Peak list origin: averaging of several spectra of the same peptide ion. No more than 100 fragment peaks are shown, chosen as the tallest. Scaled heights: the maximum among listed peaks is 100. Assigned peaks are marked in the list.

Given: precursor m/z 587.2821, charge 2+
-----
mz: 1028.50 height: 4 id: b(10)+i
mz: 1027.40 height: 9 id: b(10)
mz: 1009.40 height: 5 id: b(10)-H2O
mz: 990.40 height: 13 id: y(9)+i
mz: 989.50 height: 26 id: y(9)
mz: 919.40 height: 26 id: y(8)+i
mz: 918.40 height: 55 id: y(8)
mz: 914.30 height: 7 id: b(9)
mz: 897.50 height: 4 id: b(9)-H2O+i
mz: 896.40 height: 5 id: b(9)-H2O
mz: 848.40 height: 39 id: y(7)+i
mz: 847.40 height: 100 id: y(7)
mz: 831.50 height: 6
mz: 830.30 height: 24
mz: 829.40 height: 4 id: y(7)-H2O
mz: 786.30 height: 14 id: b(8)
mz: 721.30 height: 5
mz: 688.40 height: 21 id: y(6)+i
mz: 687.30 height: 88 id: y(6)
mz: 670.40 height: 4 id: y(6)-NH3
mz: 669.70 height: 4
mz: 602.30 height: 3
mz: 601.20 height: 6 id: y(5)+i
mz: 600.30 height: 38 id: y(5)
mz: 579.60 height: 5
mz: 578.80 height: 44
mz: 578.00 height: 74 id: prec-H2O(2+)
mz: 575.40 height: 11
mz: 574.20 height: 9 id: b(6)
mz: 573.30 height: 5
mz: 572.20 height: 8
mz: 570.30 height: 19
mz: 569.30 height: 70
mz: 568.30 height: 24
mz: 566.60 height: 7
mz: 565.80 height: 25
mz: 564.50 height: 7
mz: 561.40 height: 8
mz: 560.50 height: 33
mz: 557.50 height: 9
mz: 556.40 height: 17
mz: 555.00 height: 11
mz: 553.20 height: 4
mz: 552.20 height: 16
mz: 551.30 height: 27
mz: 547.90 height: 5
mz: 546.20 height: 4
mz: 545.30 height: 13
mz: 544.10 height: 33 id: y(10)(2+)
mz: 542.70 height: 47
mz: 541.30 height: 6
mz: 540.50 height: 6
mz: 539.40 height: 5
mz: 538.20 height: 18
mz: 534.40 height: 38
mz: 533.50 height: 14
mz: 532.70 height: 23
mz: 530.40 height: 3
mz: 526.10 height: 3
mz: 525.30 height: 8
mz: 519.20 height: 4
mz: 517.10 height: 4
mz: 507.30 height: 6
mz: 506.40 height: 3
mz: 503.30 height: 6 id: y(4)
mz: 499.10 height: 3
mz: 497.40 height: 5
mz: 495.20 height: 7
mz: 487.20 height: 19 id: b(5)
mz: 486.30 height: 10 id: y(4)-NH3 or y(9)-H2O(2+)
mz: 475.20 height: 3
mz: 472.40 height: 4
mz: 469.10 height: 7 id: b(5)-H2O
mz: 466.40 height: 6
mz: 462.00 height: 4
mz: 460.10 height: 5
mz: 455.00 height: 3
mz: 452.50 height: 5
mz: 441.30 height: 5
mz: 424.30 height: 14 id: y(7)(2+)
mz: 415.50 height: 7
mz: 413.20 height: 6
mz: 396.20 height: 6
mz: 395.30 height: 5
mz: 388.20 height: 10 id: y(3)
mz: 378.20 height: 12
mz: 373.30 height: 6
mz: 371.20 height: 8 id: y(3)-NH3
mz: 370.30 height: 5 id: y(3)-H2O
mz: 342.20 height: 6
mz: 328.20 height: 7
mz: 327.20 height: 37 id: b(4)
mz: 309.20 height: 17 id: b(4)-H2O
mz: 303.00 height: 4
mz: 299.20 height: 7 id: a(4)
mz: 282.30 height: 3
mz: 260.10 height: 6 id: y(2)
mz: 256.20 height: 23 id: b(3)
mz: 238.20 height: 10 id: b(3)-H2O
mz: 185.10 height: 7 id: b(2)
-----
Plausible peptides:
* SPAAC(cam)SPDQLK (confidence 99%)
PTMs: carbamidomethylation on C5
Monoisotopic mass: 1172.5496 Da
Species: Schizosaccharomyces pombe

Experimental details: The sample was prepared from Schizosaccharomyces pombe. These are CID spectra. Fragment m/z values are accurate only to about 0.5.